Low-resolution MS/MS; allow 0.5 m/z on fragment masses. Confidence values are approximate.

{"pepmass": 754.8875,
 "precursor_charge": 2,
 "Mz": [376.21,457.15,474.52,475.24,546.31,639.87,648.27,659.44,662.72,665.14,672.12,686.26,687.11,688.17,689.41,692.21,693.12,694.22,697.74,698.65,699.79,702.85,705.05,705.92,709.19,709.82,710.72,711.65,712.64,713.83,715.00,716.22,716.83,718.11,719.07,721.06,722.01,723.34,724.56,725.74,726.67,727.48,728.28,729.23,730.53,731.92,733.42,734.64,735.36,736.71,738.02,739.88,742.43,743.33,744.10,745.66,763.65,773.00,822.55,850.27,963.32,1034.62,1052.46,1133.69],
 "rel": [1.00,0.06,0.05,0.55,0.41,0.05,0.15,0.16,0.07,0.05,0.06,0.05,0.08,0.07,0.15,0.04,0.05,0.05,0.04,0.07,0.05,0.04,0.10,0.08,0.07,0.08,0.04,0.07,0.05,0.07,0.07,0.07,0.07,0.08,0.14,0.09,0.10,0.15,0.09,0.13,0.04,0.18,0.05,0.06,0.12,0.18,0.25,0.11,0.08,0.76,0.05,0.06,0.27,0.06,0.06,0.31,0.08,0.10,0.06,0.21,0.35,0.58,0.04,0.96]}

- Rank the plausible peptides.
  [TMT6plex]-ES[Phospho]LPNIERK[GG] [0.90]

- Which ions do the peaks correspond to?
    546.31 y3
  659.44 y4
  745.66 precursor-H2O(2+)
  850.27 b5
  963.32 b6
  1052.46 y8-H3PO4